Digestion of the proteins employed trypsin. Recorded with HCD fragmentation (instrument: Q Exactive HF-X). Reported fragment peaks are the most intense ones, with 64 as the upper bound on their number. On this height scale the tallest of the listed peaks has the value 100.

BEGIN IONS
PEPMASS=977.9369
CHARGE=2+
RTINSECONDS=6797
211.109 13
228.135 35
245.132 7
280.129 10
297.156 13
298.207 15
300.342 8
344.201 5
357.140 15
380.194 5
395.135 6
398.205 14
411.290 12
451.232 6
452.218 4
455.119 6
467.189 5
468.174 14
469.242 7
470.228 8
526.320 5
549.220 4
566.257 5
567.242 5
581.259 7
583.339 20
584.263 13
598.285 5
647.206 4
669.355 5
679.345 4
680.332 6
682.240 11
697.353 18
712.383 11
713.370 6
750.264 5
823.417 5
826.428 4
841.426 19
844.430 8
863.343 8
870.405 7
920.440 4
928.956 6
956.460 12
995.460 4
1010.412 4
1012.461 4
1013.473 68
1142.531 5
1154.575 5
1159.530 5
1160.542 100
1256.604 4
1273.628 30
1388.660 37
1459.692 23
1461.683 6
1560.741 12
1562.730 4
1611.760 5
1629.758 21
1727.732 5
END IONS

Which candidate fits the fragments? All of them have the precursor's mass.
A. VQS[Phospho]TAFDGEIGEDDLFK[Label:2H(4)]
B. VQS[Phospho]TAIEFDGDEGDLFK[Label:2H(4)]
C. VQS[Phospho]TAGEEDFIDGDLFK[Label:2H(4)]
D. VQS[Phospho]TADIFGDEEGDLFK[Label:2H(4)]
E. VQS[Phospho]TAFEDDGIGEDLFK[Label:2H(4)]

Candidate D, VQS[Phospho]TADIFGDEEGDLFK[Label:2H(4)]. The matched b and y ions number 9 for A, 11 for B, 10 for C, 17 for D and 10 for E.

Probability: 0.99
Identified fragments:
298.207: y2 +FK[Label:2H(4)]
411.290: y3 +L
526.320: y4 +D
583.339: y5 +G
712.383: y6 +E
841.426: y7 +E
956.460: y8 +D
1013.473: y9 +G
1160.542: y10 +F
1273.628: y11 +I
1388.660: y12 +D
1459.692: y13 +A
1560.741: y14 +T
1727.732: y15 +S[Phospho]
228.135: b2 +VQ
395.135: b3 +S[Phospho]
682.240: b6 +TAD
823.417: y7-H2O
995.460: y9-H2O
1142.531: y10-H2O
1256.604: y11-NH3
1629.758: y15-H3PO4
211.109: b2-NH3
297.156: b3-H3PO4
398.205: b4-H3PO4
469.242: b5-H3PO4
697.353: b7-H3PO4
844.430: b8-H3PO4
928.956: precursor-H3PO4++
455.119: int S[Phospho]TAD